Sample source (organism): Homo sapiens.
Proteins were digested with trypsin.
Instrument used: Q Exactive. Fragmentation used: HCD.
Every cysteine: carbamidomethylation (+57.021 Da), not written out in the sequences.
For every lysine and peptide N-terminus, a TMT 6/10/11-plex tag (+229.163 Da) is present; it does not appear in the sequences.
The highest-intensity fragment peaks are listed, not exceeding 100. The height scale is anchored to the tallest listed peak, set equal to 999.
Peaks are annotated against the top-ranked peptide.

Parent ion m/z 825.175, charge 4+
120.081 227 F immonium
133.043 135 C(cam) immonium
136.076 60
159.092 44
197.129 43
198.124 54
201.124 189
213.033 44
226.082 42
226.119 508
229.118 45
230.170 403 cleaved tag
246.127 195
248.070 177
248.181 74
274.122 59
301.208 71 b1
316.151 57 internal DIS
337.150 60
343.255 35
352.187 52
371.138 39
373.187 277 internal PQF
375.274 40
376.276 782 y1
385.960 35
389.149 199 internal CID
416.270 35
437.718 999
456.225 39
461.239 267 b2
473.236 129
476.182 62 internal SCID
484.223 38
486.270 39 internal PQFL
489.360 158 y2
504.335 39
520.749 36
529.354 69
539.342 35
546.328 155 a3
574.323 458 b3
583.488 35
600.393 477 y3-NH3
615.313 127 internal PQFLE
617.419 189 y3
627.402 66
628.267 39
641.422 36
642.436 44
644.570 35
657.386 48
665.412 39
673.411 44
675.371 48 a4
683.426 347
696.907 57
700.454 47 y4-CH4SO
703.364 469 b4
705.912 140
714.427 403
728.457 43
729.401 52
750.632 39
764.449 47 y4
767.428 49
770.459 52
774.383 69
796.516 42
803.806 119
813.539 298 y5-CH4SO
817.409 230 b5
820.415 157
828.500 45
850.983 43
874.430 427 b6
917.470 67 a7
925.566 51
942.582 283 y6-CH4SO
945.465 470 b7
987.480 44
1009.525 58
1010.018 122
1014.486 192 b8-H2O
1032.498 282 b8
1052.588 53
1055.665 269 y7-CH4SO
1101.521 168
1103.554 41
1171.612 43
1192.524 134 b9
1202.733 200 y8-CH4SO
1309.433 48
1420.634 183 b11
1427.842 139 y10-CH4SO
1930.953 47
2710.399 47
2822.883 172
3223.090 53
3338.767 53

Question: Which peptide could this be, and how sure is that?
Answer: ACIENGASCIDISGEPQFLELM(ox)QLK
Est. probability: 0.90